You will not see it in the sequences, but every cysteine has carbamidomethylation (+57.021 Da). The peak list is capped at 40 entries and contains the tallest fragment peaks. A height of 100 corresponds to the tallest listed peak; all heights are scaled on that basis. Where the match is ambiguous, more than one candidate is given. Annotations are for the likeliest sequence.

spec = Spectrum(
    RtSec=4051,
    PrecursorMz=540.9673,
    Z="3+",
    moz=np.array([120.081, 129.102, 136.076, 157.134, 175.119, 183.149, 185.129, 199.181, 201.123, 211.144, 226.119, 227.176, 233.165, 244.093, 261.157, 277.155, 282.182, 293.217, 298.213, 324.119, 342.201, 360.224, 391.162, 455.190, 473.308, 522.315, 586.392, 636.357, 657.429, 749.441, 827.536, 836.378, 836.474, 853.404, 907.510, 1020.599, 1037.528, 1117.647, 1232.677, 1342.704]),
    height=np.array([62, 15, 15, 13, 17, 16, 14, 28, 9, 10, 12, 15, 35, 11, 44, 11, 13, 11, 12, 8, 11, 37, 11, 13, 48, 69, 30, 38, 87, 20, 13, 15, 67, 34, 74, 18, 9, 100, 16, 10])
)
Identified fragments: 120.081 = F immonium, 157.134 = LA-CO internal, 175.119 = y1, 183.149 = PL-CO internal, 185.129 = LA internal, 201.123 = SL internal, 211.144 = PL internal, 233.165 = a2, 244.093 = QD internal, 261.157 = b2, 282.182 = PLA internal, 391.162 = FQD internal, 522.315 = y4, 636.357 = y5, 749.441 = y6, 836.474 = y7, 907.510 = y8, 1020.599 = y9, 1117.647 = y10, 1232.677 = y11
Possible identities:
* IFQDPLASLNPLHR: 0.99
Modified residues: none | Calculated monoisotopic mass: 1619.8784 Da | Matched intensity: 60% | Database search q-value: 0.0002 | Precursor neutral mass: 1619.880 Da | Cleavage: one end was not made by the enzyme | Order taken from the database: I1-F2, P11-H13

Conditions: The protease used was trypsin. MS used: Orbitrap Exploris 480.